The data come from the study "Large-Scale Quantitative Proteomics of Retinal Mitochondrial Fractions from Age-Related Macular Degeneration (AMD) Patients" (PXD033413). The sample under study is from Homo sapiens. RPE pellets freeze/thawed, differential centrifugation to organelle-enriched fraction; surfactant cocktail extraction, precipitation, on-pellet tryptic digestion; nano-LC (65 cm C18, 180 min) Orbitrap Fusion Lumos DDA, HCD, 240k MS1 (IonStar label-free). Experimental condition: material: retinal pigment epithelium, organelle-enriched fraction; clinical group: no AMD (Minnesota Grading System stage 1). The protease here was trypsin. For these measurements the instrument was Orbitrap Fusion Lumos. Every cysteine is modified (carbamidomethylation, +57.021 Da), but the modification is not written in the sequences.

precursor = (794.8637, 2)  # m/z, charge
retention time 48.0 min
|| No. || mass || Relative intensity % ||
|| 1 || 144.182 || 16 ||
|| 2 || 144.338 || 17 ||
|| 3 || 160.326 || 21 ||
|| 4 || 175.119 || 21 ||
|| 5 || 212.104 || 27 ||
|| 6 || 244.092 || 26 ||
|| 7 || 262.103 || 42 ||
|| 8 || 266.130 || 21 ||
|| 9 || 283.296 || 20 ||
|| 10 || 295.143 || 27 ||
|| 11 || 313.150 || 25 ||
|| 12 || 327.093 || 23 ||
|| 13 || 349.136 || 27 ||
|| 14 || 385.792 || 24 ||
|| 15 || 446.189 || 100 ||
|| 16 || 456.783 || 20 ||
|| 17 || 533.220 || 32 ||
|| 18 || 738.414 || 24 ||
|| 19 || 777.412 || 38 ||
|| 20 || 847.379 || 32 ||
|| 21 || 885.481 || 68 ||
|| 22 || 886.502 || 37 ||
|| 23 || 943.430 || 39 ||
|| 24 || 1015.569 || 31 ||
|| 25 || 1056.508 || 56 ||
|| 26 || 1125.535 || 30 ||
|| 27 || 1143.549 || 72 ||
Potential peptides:
* HYGLTEAGNISPSQD: 0.90
Calculated mass: 1587.7165 Da
Matched intensity: 52%
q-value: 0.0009
Species: Homo sapiens
Peak annotations:
244.092 → y2-H2O
262.103 → y2
295.143 → internal-PSQ-H2O
313.150 → internal-PSQ
349.136 → y3
446.189 → y4
533.220 → y5
943.430 → b9
1056.508 → b10
1125.535 → b11-H2O
1143.549 → b11